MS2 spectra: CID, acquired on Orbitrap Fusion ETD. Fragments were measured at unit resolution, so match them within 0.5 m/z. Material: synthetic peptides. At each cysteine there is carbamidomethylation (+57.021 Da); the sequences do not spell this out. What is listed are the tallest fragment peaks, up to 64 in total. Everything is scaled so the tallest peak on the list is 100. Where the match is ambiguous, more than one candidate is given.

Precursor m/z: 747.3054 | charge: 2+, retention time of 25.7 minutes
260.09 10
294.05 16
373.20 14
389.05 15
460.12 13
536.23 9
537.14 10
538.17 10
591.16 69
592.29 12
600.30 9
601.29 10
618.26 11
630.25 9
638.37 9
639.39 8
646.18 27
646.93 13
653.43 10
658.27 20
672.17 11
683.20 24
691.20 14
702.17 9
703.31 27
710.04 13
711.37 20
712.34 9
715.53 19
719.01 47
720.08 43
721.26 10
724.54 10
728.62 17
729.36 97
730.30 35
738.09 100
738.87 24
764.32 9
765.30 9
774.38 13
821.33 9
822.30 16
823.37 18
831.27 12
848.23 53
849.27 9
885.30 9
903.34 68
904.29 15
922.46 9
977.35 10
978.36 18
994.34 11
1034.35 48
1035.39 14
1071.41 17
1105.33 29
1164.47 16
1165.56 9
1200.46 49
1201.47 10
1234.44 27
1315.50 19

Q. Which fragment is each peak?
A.
- y2, 294.05
- y5, 591.16
- y7, 848.23
- y8, 1034.35
- y9, 1105.33
- y10, 1234.44
- b2, 260.09
- b3, 389.05
- b4, 460.12
- b5, 646.18
- b6, 774.38
- b7, 903.34
- b9, 1071.41
- b10, 1200.46
- b11, 1315.50
- y6-18, 702.17
- y7-17, 831.27
- b7-18, 885.30
- precursor-18^2, 738.09
- y5 13C, 592.29
- y7 13C, 849.27
- b7 13C, 904.29
- y8 13C, 1035.39
- b10 13C, 1201.47

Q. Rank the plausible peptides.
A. MQEAWKEPAEDC (99%)

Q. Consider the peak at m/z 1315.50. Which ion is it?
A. mz=1315.50; ion=b11; description=the first 11 residues (MQEAWKEPAED), charge 1+

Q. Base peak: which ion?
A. You are looking at precursor-18^2 at m/z 738.09, which corresponds to the whole peptide after loss of water.

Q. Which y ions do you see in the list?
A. y2, y5, y7, y8, y9 and y10.